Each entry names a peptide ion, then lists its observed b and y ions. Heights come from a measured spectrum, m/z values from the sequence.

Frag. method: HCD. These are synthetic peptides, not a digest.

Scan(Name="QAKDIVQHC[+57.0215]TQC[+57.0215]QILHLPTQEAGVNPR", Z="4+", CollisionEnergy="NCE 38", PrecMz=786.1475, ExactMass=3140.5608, peaks={110.0708: (100, "imm(H)"), 175.1190: (15, "y1"), 200.1030: (3, "b2"), 272.1717: (15, "y2"), 386.2146: (5, "y3"), 485.2831: (3, "y4"), 534.7753: (2, "y10++"), 542.3045: (14, "y5"), 556.3090: (2, "b5"), 591.2902: (3, "b10++"), 613.3416: (26, "y6"), 655.3195: (6, "b11++"), 724.3665: (2, "b18+++"), 735.3348: (12, "b12++"), 742.3842: (19, "y7"), 799.3641: (4, "b13++"), 867.4285: (2, "b22+++"), 870.4428: (12, "y8"), 971.4905: (14, "y9"), 1068.5432: (79, "y10"), 1181.6273: (11, "y11"), 1318.6863: (7, "y12"), 1431.7703: (2, "y13")})

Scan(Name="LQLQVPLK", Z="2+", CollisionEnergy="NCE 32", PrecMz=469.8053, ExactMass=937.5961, peaks={147.1128: (27, "y1"), 242.1499: (60, "b2"), 260.1969: (11, "y2"), 355.2340: (3, "b3"), 357.2496: (100, "y3"), 456.3181: (17, "y4"), 582.3610: (3, "b5"), 584.3766: (12, "y5"), 697.4607: (67, "y6"), 825.5193: (13, "y7")})

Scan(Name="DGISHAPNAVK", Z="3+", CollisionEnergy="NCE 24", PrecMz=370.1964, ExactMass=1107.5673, peaks={147.1128: (15, "y1"), 159.1128: (1, "y3++"), 173.0557: (9, "b2"), 246.1812: (4, "y2"), 255.6190: (13, "b5++"), 264.6606: (8, "y5++"), 286.1397: (1, "b3"), 291.1375: (3, "b6++"), 300.1792: (2, "y6++"), 317.2183: (5, "y3"), 368.7086: (19, "y7++"), 396.6854: (2, "b8++"), 412.2247: (100, "y8++"), 431.2613: (7, "y4"), 432.2039: (3, "b9++"), 468.7667: (25, "y9++"), 497.2774: (80, "y10++"), 510.2307: (6, "b5"), 528.3140: (30, "y5"), 581.2678: (3, "b6"), 599.3511: (24, "y6"), 736.4100: (2, "y7"), 792.3635: (2, "b8"), 823.4421: (3, "y8"), 863.4006: (5, "b9")})

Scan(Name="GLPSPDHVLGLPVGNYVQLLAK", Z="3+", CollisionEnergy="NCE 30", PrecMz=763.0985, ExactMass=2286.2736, peaks={147.1128: (20, "y1"), 171.1128: (22, "b2"), 218.1499: (28, "y2"), 268.1656: (26, "b3"), 402.2060: (17, "b8++"), 458.7480: (18, "b9++"), 572.3766: (16, "y5"), 592.3271: (19, "b12++"), 601.3506: (84, "y11++"), 671.4450: (17, "y6"), 803.4046: (27, "b8"), 834.5084: (18, "y7"), 916.4887: (71, "b9"), 948.5513: (19, "y8"), 973.5101: (23, "b10"), 1005.5728: (70, "y9"), 1059.0913: (28, "y20++"), 1086.5942: (100, "b11"), 1104.6411: (21, "y10"), 1201.6940: (55, "y11")})

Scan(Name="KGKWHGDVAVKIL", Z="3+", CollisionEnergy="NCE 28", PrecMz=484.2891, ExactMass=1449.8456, peaks={132.1019: (22, "y1"), 186.1237: (2, "b2"), 245.1860: (46, "y2"), 272.1969: (1, "y5++"), 314.2187: (2, "b3"), 319.1821: (17, "b5++"), 321.7311: (2, "y6++"), 347.6928: (8, "b6++"), 373.2809: (11, "y3"), 405.2063: (25, "b7++"), 454.7405: (19, "b8++"), 472.3493: (6, "y4"), 490.2591: (43, "b9++"), 500.2980: (2, "b4"), 539.7933: (100, "b10++"), 543.3865: (10, "y5"), 569.3244: (4, "y10++"), 603.8408: (68, "b11++"), 633.3719: (4, "y11++"), 637.3569: (5, "b5"), 642.4549: (7, "y6"), 660.3828: (26, "b12++"), 661.8826: (31, "y12++"), 757.4818: (3, "y7"), 809.4053: (2, "b7"), 814.5033: (6, "y8"), 908.4737: (1, "b8"), 979.5108: (9, "b9"), 1078.5792: (27, "b10")})